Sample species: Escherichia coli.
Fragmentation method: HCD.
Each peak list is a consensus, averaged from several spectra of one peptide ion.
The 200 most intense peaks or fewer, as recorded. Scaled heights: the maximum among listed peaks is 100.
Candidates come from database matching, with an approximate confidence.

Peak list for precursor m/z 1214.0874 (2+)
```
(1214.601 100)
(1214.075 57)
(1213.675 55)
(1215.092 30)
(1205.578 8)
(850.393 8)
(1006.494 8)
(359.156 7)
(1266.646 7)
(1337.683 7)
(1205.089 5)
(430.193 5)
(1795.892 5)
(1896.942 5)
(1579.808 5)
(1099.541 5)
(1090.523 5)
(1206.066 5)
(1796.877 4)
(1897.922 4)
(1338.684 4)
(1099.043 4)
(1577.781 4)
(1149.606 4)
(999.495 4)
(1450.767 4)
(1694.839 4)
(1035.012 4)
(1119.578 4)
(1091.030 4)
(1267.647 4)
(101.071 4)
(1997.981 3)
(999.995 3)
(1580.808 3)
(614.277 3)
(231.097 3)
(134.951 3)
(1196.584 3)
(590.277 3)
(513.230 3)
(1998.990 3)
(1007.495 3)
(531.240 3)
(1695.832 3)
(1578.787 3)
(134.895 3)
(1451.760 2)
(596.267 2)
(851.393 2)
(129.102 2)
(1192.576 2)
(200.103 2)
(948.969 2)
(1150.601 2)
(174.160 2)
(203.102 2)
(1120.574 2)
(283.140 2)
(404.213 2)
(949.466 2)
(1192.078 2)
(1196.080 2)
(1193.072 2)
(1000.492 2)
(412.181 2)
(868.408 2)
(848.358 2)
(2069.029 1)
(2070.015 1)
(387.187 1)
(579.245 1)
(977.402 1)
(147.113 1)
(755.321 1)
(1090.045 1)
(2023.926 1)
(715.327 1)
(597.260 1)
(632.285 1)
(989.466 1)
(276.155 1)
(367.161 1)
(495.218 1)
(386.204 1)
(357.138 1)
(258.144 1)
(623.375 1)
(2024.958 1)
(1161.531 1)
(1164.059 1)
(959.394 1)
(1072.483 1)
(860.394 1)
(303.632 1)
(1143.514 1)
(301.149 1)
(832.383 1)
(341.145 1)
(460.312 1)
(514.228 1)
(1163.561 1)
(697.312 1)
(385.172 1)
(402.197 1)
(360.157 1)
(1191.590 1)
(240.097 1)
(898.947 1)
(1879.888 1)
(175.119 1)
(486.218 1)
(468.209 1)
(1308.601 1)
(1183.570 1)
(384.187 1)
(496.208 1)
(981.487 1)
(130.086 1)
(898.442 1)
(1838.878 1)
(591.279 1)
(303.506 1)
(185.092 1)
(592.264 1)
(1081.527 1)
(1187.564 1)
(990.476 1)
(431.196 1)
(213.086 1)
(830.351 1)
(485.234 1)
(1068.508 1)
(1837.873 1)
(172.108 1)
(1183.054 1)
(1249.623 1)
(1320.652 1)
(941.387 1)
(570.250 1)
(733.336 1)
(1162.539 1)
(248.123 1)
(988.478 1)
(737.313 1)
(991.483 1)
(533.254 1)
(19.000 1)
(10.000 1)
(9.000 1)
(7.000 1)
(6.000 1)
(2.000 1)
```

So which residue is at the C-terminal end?
It is lysine (K).

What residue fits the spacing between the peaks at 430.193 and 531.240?
The gap comes to 101.047. The residue that fits is threonine (T), residue mass 101.048.

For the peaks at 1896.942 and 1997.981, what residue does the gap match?
With a residue mass of 101.048, threonine (T) matches the gap of 101.039.

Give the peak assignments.
147.113 -> y1 +K, 276.155 -> y2 +E, 404.213 -> y3 +Q, 533.254 -> y4 +E, 590.277 -> y5 +G, 850.393 -> y7 +PY, 1006.494 -> y8 +R, 1795.892 -> y15, 898.442 -> y15^2, 1896.942 -> y16 +T, 948.969 -> y16^2, 1997.981 -> y17 +T, 999.495 -> y17^2, 2069.029 -> y18 +A, 1035.012 -> y18^2, 1099.043 -> y19^2 +Q, 1163.561 -> y20^2 +E, 231.097 -> b2 +TE, 359.156 -> b3 +Q, 430.193 -> b4 +A, 531.240 -> b5 +T, 632.285 -> b6 +T, 860.394 -> b8 +ID, 1577.781 -> b14, 129.102 -> y1-18, 130.086 -> y1-17, 258.144 -> y2-18, 386.204 -> y3-18, 387.187 -> y3-17, 832.383 -> y7-18, 988.478 -> y8-18, 1090.523 -> y9-17, 1090.045 -> y19-18^2, 213.086 -> b2-18, 341.145 -> b3-18, 412.181 -> b4-18, 513.230 -> b5-18, 614.277 -> b6-18, 203.102 -> a2, 402.197 -> a4, 1205.089 -> parent-18^2, 1214.075 -> parent^2, 172.108 -> int(QA-28), 200.103 -> int(QA), 283.140 -> int(QAT-18), 301.149 -> int(QAT), 101.071 -> imm Q, 360.157 -> b3 M+1, 431.196 -> b4 M+1, 514.228 -> b5-18 M+1, 591.279 -> y5 M+1, 851.393 -> y7 M+1, 898.947 -> y15^2 M+1, 949.466 -> y16^2 M+1, 999.995 -> y17^2 M+1, 1000.492 -> y17^2 M+2, 1007.495 -> y8 M+1, 1099.541 -> y19^2 M+1, 1164.059 -> y20^2 M+1, 1205.578 -> parent-18^2 M+1, 1206.066 -> parent-18^2 M+2, 1578.787 -> b14 M+1, 1579.808 -> b14 M+2, 1580.808 -> b14 M+3, 1796.877 -> y15 M+1, 1897.922 -> y16 M+1, 1998.990 -> y17 M+1, 2070.015 -> y18 M+1

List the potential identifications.
TEQATTIDELAFTRPYGEQEK, probability 99%